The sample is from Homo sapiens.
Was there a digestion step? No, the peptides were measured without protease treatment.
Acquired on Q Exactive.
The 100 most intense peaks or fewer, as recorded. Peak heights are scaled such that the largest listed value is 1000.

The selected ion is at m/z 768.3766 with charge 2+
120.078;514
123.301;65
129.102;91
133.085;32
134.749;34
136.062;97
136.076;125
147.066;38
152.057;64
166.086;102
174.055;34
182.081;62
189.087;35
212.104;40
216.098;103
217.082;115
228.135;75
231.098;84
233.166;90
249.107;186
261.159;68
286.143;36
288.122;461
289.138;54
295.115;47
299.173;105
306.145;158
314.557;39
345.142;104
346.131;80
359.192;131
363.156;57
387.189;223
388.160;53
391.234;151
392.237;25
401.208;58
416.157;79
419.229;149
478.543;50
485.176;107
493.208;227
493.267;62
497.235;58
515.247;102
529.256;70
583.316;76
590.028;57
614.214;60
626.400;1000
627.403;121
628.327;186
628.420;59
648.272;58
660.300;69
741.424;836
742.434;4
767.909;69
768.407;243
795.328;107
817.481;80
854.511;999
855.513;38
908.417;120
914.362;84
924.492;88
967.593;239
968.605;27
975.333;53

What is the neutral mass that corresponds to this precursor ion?
With 1.00728 as the proton mass, (m/z − 1.00728) × 2 = 1534.739 Da.

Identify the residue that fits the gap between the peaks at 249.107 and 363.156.
That is a gap of 114.049, so it matches asparagine (N) (residue mass 114.043).

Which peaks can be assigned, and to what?
ion	m/z
y2	249.107
y3	363.156
y8	795.328
y9	908.417
b2	217.082
b3	288.122
b4	387.189
b5	515.247
b6	628.327
b7	741.424
y2-H2O	231.098
y3-H2O	345.142
y3-NH3	346.131
b5-H2O	497.235
a2	189.087
a4	359.192
internal LGG	228.135
internal AVQ	299.173
imm(F)	120.078
b7 isotope	742.434

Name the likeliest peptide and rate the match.
TDAVQILGGNGFNTE
Conf.: high, 99%
Other contenders: none

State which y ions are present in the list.
y2, y3, y8 and y9.